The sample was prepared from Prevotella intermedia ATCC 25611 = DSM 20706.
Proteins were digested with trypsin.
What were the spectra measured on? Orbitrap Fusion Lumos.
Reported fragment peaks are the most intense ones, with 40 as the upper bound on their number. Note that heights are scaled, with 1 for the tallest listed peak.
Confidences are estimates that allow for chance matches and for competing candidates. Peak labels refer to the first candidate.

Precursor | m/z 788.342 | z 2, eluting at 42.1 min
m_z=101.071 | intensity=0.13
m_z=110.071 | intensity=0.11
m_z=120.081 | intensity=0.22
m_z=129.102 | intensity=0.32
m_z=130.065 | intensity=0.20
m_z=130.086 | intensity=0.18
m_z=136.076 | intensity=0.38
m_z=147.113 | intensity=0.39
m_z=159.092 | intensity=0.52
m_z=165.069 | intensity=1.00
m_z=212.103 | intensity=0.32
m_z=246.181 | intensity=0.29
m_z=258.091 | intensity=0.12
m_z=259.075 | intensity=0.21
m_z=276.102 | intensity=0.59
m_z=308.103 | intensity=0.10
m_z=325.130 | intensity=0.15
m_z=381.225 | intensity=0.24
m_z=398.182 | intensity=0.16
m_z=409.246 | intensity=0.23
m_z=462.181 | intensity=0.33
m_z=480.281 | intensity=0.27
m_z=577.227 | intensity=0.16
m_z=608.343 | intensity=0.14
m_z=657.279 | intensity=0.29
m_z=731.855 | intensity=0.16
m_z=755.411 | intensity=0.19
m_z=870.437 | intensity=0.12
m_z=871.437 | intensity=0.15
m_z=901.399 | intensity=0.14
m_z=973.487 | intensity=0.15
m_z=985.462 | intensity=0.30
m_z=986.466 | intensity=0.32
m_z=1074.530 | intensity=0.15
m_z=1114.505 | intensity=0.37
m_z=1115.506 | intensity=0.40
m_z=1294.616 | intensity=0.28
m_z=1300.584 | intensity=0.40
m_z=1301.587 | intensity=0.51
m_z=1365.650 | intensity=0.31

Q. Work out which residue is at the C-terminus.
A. The residue is lysine (K).

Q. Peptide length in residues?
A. The peptide is 12 residues long.

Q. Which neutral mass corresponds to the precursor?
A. It is 1574.669 Da, since (m/z − 1.00728) × 2 gives that value.

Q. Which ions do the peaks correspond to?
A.
- 147.113: y_1
- 246.181: y_2
- 409.246: y_3
- 480.281: y_4
- 608.343: y_5
- 755.411: y_6
- 870.437: y_7
- 985.462: y_8
- 1114.505: y_9
- 1300.584: y_10
- 276.102: b_2
- 462.181: b_3
- 129.102: y_1-H2O
- 130.086: y_1-NH3
- 212.103: b_2-CH4SO
- 258.091: b_2-H2O
- 259.075: b_2-NH3
- 398.182: b_3-CH4SO
- 101.071: imm. Q
- 120.081: imm. F
- 136.076: imm. Y
- 159.092: imm. W
- 986.466: y_8 13C
- 1115.506: y_9 13C
- 1301.587: y_10 13C

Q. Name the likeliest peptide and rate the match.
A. M(ox)QWEDDFQAYVK, very strong, 99%

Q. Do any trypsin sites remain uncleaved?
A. None.

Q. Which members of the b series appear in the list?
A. b2 and b3.

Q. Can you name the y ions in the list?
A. y1, y2, y3, y4, y5, y6, y7, y8, y9 and y10.